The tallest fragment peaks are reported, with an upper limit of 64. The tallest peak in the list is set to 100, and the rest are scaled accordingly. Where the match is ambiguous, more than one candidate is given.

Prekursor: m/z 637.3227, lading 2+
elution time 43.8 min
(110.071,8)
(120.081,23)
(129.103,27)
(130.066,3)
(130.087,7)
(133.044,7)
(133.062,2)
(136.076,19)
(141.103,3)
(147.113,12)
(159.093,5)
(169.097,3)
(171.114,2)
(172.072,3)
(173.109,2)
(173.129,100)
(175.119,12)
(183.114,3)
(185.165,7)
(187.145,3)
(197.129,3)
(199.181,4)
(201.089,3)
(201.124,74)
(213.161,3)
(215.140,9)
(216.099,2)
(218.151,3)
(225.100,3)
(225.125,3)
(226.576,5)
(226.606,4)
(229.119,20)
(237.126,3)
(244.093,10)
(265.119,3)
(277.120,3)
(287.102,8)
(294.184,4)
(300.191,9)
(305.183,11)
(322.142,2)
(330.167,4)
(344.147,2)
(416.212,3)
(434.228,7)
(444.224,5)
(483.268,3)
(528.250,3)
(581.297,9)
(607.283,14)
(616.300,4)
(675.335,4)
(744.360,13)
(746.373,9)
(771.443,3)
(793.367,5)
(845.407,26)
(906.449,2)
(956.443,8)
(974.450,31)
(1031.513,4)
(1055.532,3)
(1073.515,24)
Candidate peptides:
- SLVETYFESAK (0.99)
PTMs: none; Formula: C58H88N12O20; Mass error: +5.5 ppm; Matched intensity: 73%; Bonds covered: 9 of 10; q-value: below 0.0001; Observed mass: 1272.631 Da
Interpreted peaks:
173.129 a(2)
201.124 b(2)
974.450 y(8)
129.103 y(1)-H2O
845.407 y(7)
1073.515 y(9)
120.081 immonium F
229.119 VE internal
136.076 immonium Y
744.360 y(6)
147.113 y(1)
305.183 y(3)
581.297 y(5)
300.191 b(3)
956.443 y(8)-H2O
185.165 LV-CO internal
130.087 y(1)-NH3
434.228 y(4)
675.335 b(6)-H2O
330.167 VET internal
265.119 TY internal
213.161 LV internal
218.151 y(2)
183.114 b(2)-H2O
277.120 FE internal
416.212 y(4)-H2O
237.126 TY-CO internal

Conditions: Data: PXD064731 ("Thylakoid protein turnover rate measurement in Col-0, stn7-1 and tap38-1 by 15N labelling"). Origin (species): Arabidopsis thaliana. The study asks how state transitions affect thylakoid protein turnover in Arabidopsis. In vivo 15N labelling was used to measure turnover rates in wild type Col-0 and in stn7-1 and tap38-1 knockout mutants, which are locked in State I and State II respectively. Only two wild-type runs, at labelling time points T0 and T1, are present here. Sample details: strain: Col-0; genotype: wild type; treatment: 15N metabolic labelling. Protease: trypsin. MS2 spectra: HCD, acquired on Orbitrap Exploris 240.